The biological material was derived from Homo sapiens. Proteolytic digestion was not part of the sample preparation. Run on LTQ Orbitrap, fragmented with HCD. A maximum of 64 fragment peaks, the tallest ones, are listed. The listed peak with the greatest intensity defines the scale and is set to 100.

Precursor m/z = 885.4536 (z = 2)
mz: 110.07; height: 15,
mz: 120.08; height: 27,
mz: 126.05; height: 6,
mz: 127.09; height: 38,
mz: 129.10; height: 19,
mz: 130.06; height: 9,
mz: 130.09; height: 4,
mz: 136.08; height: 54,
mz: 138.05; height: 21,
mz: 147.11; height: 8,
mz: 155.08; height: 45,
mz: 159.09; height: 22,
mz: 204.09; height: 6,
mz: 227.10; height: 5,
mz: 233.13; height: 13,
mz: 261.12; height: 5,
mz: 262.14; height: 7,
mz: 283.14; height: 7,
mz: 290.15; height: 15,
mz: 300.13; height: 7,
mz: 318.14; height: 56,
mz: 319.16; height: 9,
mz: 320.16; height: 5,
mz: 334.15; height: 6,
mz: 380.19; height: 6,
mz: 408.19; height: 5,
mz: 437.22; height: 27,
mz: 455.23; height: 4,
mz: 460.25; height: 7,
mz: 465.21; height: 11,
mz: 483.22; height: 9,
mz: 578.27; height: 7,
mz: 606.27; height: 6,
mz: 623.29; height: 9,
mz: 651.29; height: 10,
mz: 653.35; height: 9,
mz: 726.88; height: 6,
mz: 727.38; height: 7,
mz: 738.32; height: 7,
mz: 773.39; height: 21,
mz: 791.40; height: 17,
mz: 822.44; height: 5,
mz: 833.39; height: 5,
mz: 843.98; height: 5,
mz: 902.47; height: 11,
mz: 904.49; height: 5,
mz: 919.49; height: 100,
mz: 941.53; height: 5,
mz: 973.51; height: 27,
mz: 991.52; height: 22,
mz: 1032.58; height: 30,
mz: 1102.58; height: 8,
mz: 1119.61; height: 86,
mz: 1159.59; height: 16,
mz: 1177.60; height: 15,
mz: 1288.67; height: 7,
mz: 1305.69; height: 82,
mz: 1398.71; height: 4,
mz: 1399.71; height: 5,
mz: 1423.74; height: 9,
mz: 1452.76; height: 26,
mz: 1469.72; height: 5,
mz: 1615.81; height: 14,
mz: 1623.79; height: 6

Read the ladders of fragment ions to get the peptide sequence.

The neutral mass of the precursor (m/z 885.4536, 2+) is 1768.893 Da.

y series | from C-terminus | start H2O + H+ (19.018):
y1 147.11: +128.09 = K
y2 262.14: +115.03 = D
y3 319.16: +57.02 = G
y 822.44: +503.28 = an unresolved gap
y 919.49: +97.05 = P
y 1032.58: +113.09 = L/I
y 1119.61: +87.03 = S
y 1305.69: +186.08 = W
y 1452.76: +147.07 = F
y 1615.81: +163.05 = Y
Gap from the last y ion to MH+: 154.09 = maybe G + P; order not shown

Starting from a proton (1.007), the b series reads from the N-terminus:
b2 155.08: +154.07 = maybe G + P; order not shown
b3 318.14: +163.06 = Y
b4 465.21: +147.07 = F
b5 651.29: +186.08 = W
b6 738.32: +87.03 = S
b 1623.79: +885.47 = an unresolved gap
Remaining mass between the last b ion and MH+ - H2O: 128.10 = K

Together the steps give {154.07}YFWSLP{503.28}GDK, with each open stretch written as its mass. Leu and Ile weigh the same, so both are written L.

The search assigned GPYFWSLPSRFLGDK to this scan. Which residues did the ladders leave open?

154.07: GP, 154.074 by calculation
503.28: SRFL, 503.286 by calculation
Calculated mass 1768.894 Da; observed 1768.893 Da.

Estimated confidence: 99%
Annotation:
mz,ion
147.11,y1
262.14,y2
319.16,y3
822.44,y7
919.49,y8
460.25,y8(2+)
1032.58,y9
1119.61,y10
1305.69,y11
653.35,y11(2+)
1452.76,y12
726.88,y12(2+)
1615.81,y13
155.08,b2
318.14,b3
465.21,b4
651.29,b5
738.32,b6
1623.79,b14
129.10,y1-H2O
130.09,y1-NH3
902.47,y8-NH3
1102.58,y10-NH3
1288.67,y11-NH3
300.13,b3-H2O
833.39,b7-H2O
127.09,a2
290.15,a3
437.22,a4
623.29,a5
233.13,internal-PY-CO
261.12,internal-PY
334.15,internal-FW
408.19,internal-PYF
120.08,immonium F
136.08,immonium Y
159.09,immonium W
727.38,y12(2+) isotope